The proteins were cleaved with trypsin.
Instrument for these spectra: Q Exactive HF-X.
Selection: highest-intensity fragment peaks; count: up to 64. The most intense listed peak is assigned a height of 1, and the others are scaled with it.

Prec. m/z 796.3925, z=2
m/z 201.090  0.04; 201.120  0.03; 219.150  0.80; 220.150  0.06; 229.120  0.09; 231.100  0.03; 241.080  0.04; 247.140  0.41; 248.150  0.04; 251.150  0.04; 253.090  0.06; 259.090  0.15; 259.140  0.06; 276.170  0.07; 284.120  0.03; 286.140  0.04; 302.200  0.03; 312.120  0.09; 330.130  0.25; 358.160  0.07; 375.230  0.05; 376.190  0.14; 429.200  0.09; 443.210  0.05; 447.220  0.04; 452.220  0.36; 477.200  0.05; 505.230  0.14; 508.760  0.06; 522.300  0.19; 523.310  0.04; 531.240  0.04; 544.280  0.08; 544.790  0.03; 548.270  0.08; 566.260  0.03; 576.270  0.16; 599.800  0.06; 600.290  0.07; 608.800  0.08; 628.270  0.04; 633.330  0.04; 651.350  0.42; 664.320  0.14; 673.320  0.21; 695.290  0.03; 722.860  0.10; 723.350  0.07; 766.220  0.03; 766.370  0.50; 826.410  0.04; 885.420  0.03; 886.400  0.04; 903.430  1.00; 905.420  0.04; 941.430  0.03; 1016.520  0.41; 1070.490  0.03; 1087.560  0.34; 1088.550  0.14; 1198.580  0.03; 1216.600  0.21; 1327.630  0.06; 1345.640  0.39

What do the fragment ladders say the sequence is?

The precursor ion at m/z 796.3925 carries charge 2+, so its neutral mass is 1590.770 Da.

From the C-terminus, the y series, with water plus one proton (19.018) as its origin:
y2 276.170: +257.152 = possibly E + K, or R + T (order not shown)
y3 375.230: +99.060 = V
y4 522.300: +147.070 = F
y5 651.350: +129.050 = E
y6 766.370: +115.020 = D
y7 903.430: +137.060 = H
y8 1016.520: +113.090 = L/I
y9 1087.560: +71.040 = A
y10 1216.600: +129.040 = E
y11 1345.640: +129.040 = E
From the last y ion to the whole peptide (MH+): 246.14 = possibly F + V (order not shown)

b ions: N-terminus first, starting mass one proton (1.007):
b2 247.140: +246.133 = possibly F + V (order not shown)
b3 376.190: +129.050 = E
b4 505.230: +129.040 = E
b5 576.270: +71.040 = A
b7 826.410: +250.140 = possibly H + L/I (order not shown)
b8 941.430: +115.020 = D
b9 1070.490: +129.060 = E

Partial sequence: {246.133}EEALHDEFV{257.152}. Any L could be I.

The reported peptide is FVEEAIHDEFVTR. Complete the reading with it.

246.133 Da is FV, whose residues add up to 246.137.
257.152 Da is TR, whose residues add up to 257.149.
The peptide's calculated mass is 1590.768 Da.

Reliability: 99%
Annotation: [(219.150, "a2+"), (229.120, "internal VE"), (247.140, "b2+"), (251.150, "internal IH"), (259.140, "y2-NH3+"), (276.170, "y2+"), (312.120, "internal EEA-H2O"), (330.130, "internal EEA"), (358.160, "internal VEE"), (375.230, "y3+"), (376.190, "b3+"), (429.200, "internal VEEA"), (443.210, "y7-H2O++"), (452.220, "y7++"), (505.230, "b4+"), (508.760, "y8++"), (522.300, "y4+"), (544.280, "y9++"), (548.270, "a5+"), (576.270, "b5+"), (599.800, "y10-H2O++"), (600.290, "y10-NH3++"), (608.800, "y10++"), (633.330, "y5-H2O+"), (651.350, "y5+"), (664.320, "y11-H2O++"), (673.320, "y11++"), (722.860, "y12++"), (766.370, "y6+"), (826.410, "b7+"), (885.420, "y7-H2O+"), (886.400, "y7-NH3+"), (903.430, "y7+"), (941.430, "b8+"), (1016.520, "y8+"), (1070.490, "b9+"), (1087.560, "y9+"), (1198.580, "y10-H2O+"), (1216.600, "y10+"), (1327.630, "y11-H2O+"), (1345.640, "y11+")]